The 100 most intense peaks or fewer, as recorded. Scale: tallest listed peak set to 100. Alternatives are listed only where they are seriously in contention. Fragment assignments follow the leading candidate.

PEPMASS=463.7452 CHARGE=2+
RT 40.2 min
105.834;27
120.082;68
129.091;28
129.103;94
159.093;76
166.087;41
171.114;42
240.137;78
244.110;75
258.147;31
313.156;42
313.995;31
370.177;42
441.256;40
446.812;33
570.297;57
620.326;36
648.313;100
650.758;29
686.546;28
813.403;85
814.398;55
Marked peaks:
* 166.09 = y1
* 313.16 = y2
* 441.26 = y3
* 570.30 = y4
* 813.40 = y6
* 171.11 = b2
* 370.18 = y5-NH3++
* 240.14 = EK-H2O internal
* 244.11 = GW internal
* 258.15 = EK internal
* 120.08 = F immonium
* 159.09 = W immonium
Possible identities: {"IGWEKFF": "99%"}
Modified residues: none | Molecular formula: C48H63N9O10 | Error: +6.5 ppm | Intensity explained: 59% | Precursor neutral mass: 925.476 Da | Peptide ends: one end was not made by the enzyme

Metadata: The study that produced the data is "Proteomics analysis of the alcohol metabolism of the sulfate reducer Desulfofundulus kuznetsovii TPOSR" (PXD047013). Sample: Desulfofundulus sp. TPOSR. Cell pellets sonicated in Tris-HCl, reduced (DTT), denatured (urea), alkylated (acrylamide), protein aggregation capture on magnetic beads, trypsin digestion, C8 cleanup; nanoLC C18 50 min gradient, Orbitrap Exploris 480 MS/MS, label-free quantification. For digestion, trypsin was used. The peptide ions were fragmented by HCD; the mass spectrometer was Orbitrap Exploris 480.